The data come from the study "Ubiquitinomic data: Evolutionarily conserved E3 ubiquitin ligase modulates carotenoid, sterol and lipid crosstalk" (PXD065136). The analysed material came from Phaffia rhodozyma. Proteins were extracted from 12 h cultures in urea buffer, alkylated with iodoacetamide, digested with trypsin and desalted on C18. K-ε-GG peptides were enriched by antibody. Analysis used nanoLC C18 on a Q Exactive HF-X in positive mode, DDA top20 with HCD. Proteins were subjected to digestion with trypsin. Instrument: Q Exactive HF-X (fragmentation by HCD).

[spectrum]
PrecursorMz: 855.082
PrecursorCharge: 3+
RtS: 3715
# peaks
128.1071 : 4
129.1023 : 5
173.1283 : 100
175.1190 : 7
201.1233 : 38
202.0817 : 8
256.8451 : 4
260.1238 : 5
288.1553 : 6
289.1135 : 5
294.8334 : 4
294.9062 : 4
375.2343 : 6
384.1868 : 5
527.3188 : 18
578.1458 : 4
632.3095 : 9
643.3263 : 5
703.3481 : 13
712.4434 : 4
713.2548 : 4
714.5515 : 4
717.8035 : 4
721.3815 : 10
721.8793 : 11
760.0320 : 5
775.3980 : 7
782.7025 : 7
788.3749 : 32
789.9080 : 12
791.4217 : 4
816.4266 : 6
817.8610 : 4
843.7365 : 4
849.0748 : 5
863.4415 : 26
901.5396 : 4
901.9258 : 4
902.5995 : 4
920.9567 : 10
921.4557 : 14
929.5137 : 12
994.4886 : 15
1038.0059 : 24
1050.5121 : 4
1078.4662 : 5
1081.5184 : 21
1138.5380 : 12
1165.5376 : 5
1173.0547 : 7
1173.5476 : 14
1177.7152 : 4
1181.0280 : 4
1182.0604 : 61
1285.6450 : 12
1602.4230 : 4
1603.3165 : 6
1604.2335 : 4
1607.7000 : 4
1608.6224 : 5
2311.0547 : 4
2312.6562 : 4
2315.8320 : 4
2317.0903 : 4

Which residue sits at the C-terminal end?
Arginine, i.e. R.

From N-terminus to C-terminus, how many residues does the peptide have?
Number of residues: 24.

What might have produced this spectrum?
TVSNSSFDFHRPGSDIIAGQNTGR (secure)

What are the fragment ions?
a2 (173.1283) | y1 (175.1190) | b2 (201.1233) | SN internal (202.0817) | b3 (288.1553) | SNS internal (289.1135) | b4-18 (384.1868) | y6 (632.3095) | y13^2 (643.3263) | y7 (703.3481) | y14^2 (721.3815) | y14^2 iso1 (721.8793) | y22^3 (788.3749) | y15^2 (789.9080) | y8 (816.4266) | b15^2 (817.8610) | parent-18^3 (849.0748) | y16^2 (863.4415) | y17^2 (920.9567) | y17^2 iso1 (921.4557) | y9 (929.5137) | y18^2 (994.4886) | y19^2 (1038.0059) | y20^2 (1081.5184) | y21^2 (1138.5380) | y22-18^2 (1173.0547) | y22-17^2 (1173.5476) | y22^2 (1182.0604) | y13 (1285.6450)